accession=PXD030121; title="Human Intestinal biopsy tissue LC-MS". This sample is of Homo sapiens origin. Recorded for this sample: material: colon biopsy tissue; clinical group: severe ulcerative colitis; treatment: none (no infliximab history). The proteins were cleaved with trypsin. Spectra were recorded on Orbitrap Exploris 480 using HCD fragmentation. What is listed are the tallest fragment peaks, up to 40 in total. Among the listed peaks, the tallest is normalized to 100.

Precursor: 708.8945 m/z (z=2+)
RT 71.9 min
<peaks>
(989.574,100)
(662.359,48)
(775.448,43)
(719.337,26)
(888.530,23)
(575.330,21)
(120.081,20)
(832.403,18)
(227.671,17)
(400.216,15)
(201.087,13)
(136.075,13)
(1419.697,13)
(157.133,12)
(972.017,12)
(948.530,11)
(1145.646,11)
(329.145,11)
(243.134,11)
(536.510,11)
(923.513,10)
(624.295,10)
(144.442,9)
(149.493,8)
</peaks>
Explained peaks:
mz,ion
575.330,y_5+
662.359,y_6+
775.448,y_7+
888.530,y_8+
989.574,y_9+
201.087,b_2+
329.145,b_4+
120.081,F immonium
Likeliest peptide: AEAGVTLISPFVGR, probability 99%
Elemental formula: C64H105N17O19; Explained intensity: 57%; Cleavages seen: 7 of 13; From protein: Transaldolase (TALDO1, P37837); Position in protein: 179-192; Species: Homo sapiens